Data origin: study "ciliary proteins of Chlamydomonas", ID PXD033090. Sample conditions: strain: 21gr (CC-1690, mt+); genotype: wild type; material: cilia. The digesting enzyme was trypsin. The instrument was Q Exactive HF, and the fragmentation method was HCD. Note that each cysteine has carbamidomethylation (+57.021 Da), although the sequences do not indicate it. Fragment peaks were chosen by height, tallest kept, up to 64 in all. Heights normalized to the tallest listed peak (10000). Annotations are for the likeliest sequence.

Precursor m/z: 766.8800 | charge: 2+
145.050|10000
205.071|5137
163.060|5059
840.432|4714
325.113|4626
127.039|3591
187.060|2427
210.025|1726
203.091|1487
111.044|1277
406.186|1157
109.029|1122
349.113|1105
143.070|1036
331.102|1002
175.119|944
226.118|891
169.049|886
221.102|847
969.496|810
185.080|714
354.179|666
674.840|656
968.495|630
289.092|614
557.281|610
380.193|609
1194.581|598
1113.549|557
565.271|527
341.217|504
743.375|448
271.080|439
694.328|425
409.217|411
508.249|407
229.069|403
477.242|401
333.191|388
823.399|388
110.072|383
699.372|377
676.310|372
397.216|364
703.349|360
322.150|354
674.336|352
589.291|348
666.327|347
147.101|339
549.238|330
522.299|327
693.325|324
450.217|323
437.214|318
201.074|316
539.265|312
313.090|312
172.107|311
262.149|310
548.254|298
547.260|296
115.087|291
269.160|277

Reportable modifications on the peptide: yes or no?
The answer is no.

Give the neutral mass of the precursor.
In daltons, 1531.745, from (m/z − 1.00728) × 2.

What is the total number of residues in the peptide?
Length: 15 residues.

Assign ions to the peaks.
175.119: y1, 262.149: y2, 743.375: y6, 840.432: y7, 968.495: y8, 674.336: y12²⁺, 437.214: b6, 565.271: b7, 693.325: b8, 823.399: y7-NH3, 694.328: y13-NH3²⁺, 322.150: b5-H2O, 547.260: b7-H2O, 548.254: b7-NH3, 676.310: b8-NH3, 409.217: a6

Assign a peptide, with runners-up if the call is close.
1. AGGPGPQQPPQQQSR, 0.99

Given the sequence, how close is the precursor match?
Theoretical m/z = 766.8819, thus error = -2.4 ppm.

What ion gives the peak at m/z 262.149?
The ion observed at m/z 262.149 is y2. It represents the last 2 residues (SR), charge 1+.